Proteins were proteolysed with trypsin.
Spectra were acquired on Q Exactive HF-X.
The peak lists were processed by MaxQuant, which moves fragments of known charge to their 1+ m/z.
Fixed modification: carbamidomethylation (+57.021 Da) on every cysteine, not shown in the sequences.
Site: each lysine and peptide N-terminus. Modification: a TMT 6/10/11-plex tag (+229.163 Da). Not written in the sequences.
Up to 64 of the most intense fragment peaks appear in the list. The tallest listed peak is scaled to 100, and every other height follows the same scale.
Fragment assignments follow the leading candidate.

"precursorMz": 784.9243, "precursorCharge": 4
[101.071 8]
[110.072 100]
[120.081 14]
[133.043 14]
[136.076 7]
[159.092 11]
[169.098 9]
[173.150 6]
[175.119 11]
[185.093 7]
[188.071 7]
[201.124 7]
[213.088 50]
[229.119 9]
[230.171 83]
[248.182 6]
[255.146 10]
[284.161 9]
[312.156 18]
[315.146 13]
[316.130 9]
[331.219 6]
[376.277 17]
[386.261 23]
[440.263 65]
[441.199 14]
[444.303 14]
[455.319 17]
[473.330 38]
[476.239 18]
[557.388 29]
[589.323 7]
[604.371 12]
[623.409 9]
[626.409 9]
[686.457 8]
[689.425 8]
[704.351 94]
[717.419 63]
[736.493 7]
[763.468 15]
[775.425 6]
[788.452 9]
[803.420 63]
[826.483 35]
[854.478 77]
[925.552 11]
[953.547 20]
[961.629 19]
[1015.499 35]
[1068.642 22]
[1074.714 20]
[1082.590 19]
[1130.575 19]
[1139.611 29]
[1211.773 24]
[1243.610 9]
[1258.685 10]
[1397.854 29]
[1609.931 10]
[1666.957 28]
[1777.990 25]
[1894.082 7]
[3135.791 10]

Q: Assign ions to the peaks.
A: y1 = 376.277, y2 = 473.330, y3 = 604.371, y4 = 961.629, y5 = 1074.714, y6 = 1211.773, y7 = 1397.854, y9 = 1609.931, y10 = 1666.957, y12 = 1894.082, b2 = 476.239, b3 = 589.323, b4 = 704.351, b5 = 803.420, b7 = 1015.499, b9 = 1243.610, y2-H2O = 455.319, y11-NH3 = 1777.990, a5 = 775.425, int. DVP = 312.156, int. PDVE = 441.199, Imm-Q = 101.071, Imm-H = 110.072, Imm-W = 159.092, cleaved tag = 230.171

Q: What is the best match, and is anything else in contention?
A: MDIDVPDVEVQGPDWHLKMPK (secure, 99%)

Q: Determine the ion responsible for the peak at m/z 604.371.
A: m/z 604.371 is labelled y3, which refers to the last 3 residues (MPK), charge 1+.

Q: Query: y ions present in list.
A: y1, y2, y3, y4, y5, y6, y7, y9, y10 and y12.